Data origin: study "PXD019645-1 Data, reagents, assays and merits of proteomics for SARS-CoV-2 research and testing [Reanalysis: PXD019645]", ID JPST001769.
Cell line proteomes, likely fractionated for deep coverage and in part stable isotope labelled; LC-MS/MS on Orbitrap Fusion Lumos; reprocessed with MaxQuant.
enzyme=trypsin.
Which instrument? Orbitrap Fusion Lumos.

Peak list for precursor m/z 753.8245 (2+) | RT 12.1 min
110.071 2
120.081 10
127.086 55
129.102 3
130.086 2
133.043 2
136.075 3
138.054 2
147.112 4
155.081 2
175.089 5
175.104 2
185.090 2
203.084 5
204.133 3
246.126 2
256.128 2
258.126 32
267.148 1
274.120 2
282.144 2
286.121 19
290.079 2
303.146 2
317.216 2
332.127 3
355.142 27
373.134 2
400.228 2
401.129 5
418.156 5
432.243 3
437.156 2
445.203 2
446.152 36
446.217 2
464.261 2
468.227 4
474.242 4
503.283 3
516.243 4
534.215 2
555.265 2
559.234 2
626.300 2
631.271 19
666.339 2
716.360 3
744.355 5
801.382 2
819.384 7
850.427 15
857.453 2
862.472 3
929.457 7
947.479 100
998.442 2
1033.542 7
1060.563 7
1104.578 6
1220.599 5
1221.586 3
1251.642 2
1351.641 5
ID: AMELC[+57.0215]EFAFNM[+15.9949]K
Assignment confidence: fairly high
Calculated mass: 1505.6353 Da
Precursor mass error: -0.6 ppm
Intensity explained: 8%
Cleavages seen: 6 of 11
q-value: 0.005
Measured neutral mass: 1505.634 Da
Order not fixed by the main ion series: A1-M2, C5-F7, F9-M11
Annotation:
110.071 2 ?
120.081 10 immonium F
127.086 55 ?
129.102 3 y1-H2O
130.086 2 y1-NH3
133.043 2 immonium C(cam)
136.075 3 ?
138.054 2 ?
147.112 4 y1
155.081 2 ?
175.089 5 a2
175.104 2 ?
185.090 2 ?
203.084 5 b2
204.133 3 ?
246.126 2 ?
256.128 2 ?
258.126 32 ?
267.148 1 ?
274.120 2 ?
282.144 2 ?
286.121 19 ?
290.079 2 ?
303.146 2 ?
317.216 2 ?
332.127 3 b3
355.142 27 ?
373.134 2 ?
400.228 2 ?
401.129 5 ?
418.156 5 ?
432.243 3 ?
437.156 2 ?
445.203 2 b4
446.152 36 ?
446.217 2 ?
464.261 2 ?
468.227 4 ?
474.242 4 ?
503.283 3 ?
516.243 4 ?
534.215 2 ?
555.265 2 y4
559.234 2 ?
626.300 2 y5
631.271 19 ?
666.339 2 ?
716.360 3 ?
744.355 5 ?
801.382 2 ?
819.384 7 ?
850.427 15 ?
857.453 2 ?
862.472 3 ?
929.457 7 ?
947.479 100 ?
998.442 2 y8-CH4SO
1033.542 7 ?
1060.563 7 ?
1104.578 6 ?
1220.599 5 ?
1221.586 3 ?
1251.642 2 ?
1351.641 5 ?